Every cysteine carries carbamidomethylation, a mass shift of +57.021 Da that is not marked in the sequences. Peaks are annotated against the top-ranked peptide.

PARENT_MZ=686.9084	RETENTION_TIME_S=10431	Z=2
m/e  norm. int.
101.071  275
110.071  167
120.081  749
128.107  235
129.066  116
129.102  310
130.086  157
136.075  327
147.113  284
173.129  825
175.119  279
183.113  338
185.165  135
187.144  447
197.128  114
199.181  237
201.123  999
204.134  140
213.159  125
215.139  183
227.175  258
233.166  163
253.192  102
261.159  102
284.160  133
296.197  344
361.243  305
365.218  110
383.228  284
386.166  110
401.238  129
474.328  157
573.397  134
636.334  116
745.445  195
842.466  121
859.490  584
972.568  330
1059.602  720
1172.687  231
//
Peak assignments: b2 (201.123); a2 (173.129); y10 (1059.602); y8 (859.490); int(TI-CO) (187.144); b3-H2O (296.197); b2-H2O (183.113); y9 (972.568); y1-H2O (129.102); y3 (361.243); y1 (147.113); b4-H2O (383.228); y11 (1172.687); y7 (745.445); int(TI) (215.139); y1-NH3 (130.086); y4 (474.328); int(VI-CO) (185.165); y5 (573.397); b4 (401.238); int(VI) (213.159); y8-NH3 (842.466); int(TI-H2O) (197.128); int(NGDV) (386.166)
Best candidate: VTISINGDVITIK (99%)
Modifications: none
Error: +3.6 ppm
Intensity explained: 68%
Backbone bonds with an ion: 9 of 12
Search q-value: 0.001
Protein: Fatty acid binding protein 4 (LOC100223994, H0ZN48)
Protein's organism: Taeniopygia guttata
Neutral mass: 1371.802 Da
Termini: one end was not made by the enzyme

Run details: Material from Taeniopygia guttata was analysed. The sample: run type: fraction series; extract: RIPA buffer protein extract, SDS-PAGE in-gel tryptic digest. Proteins were subjected to digestion with trypsin. The spectra come from Q Exactive, and fragmentation was by HCD.